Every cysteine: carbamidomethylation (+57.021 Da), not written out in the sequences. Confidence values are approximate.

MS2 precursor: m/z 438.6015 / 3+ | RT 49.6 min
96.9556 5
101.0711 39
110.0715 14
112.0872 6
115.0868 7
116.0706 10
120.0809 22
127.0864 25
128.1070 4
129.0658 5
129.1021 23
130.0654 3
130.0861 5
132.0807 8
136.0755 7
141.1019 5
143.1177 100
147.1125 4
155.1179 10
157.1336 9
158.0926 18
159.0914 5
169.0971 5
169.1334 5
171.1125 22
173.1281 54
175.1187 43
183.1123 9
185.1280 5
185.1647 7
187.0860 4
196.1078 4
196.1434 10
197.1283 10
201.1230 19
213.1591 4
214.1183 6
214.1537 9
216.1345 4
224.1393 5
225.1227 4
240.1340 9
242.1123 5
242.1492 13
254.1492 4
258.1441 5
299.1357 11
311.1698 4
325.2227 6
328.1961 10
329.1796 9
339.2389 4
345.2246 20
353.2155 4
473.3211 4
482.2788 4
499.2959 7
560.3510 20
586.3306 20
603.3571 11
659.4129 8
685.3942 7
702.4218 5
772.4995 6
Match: no confident match

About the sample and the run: The proteins had been digested by trypsin. Fragmented by HCD.